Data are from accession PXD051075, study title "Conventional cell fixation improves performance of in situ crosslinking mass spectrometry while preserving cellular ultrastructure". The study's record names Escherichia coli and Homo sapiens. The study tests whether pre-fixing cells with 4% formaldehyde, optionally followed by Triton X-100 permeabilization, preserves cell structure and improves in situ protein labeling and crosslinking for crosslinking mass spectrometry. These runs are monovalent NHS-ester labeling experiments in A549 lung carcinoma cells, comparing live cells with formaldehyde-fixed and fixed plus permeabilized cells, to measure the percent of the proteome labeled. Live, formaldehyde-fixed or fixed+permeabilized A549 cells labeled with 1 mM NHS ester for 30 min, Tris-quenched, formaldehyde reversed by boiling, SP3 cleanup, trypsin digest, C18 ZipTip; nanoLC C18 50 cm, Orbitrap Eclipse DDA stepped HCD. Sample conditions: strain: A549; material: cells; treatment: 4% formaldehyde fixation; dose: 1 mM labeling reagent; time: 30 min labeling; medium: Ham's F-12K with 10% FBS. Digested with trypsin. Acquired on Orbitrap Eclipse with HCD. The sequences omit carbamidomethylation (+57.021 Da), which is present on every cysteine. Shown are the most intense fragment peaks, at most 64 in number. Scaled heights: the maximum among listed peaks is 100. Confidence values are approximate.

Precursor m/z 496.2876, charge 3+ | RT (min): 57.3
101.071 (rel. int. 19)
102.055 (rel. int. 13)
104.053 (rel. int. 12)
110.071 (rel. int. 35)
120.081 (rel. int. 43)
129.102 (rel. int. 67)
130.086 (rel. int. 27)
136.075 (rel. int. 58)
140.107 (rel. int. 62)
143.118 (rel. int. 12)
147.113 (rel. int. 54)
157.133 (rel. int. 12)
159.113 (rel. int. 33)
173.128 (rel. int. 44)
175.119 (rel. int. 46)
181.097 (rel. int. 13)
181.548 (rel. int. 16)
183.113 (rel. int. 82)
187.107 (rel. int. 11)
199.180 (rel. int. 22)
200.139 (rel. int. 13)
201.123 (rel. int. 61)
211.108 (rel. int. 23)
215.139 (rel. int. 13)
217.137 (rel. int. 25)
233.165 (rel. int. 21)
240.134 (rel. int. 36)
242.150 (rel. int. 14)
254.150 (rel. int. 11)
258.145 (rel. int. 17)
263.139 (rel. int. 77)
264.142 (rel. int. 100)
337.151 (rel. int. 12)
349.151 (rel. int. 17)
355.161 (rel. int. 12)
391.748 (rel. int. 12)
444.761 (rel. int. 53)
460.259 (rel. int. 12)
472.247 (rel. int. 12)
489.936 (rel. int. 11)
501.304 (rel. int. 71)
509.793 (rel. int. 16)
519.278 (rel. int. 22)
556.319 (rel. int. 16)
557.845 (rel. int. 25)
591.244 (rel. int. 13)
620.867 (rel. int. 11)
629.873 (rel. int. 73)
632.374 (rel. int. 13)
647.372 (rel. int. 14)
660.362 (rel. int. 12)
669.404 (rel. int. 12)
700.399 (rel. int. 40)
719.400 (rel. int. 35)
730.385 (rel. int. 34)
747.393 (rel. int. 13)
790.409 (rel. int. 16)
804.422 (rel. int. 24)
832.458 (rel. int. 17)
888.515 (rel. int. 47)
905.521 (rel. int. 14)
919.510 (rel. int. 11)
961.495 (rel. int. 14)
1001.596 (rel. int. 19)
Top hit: EVGSIIGK[Propionyl]KGESVK
Assignment confidence: highly likely, 90%
Modifications: propionylation on K8 | Theoretical neutral mass: 1485.8403 Da | Precursor error: +0.5 ppm | Explained intensity: 34% | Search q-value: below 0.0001 | Measured neutral mass: 1485.841 Da | Order taken from the database: E1-V2, G3-S4, G7-K8, G10-V13
Assigned peaks: a1 at 102.055 | y1-H2O at 129.102 | y1-NH3 at 130.086 | y1 at 147.113 | a2 at 201.123 | b2-H2O at 211.108 | a3 at 258.145 | b4-H2O at 355.161 | y8++ at 444.761 | y9++ at 501.304 | y5 at 519.278 | y10++ at 557.845 | y12-H2O++ at 620.867 | y12++ at 629.873 | y6 at 647.372 | y8 at 888.515 | y9 at 1001.596